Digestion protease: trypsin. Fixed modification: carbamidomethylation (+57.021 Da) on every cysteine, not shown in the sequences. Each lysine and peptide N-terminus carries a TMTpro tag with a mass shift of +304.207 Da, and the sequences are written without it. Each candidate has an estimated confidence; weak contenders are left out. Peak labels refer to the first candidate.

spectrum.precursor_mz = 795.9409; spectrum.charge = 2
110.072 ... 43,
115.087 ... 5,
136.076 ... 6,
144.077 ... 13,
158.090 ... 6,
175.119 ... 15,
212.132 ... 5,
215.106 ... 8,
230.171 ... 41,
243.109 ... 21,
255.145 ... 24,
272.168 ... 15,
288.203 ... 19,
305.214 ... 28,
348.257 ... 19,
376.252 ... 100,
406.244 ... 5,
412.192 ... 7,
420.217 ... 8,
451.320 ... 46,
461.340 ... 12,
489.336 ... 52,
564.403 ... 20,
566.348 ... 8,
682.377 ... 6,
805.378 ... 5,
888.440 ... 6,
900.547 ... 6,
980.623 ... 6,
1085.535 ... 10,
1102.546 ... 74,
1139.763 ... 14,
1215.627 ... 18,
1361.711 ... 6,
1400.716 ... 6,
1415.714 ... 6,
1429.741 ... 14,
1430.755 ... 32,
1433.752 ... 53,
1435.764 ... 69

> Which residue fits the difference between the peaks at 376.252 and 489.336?
The residue mass of leucine or isoleucine (L/I) is 113.084, which matches the gap of 113.084.

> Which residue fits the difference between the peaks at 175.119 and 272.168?
Peak-to-peak difference 97.049; matches proline (P), residue mass 97.053.

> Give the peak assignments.
158.090  y1-NH3
175.119  y1
255.145  y2-NH3
272.168  y2
305.214  whole tag
348.257  a1
376.252  b1
461.340  a2
489.336  b2
805.378  y8
900.547  b6
1102.546  y11
1215.627  y12

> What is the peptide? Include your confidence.
ALPSLNTGSSSPR [very strong, 99%]

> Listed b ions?
b1, b2 and b6.

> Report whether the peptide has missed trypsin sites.
Count: 0.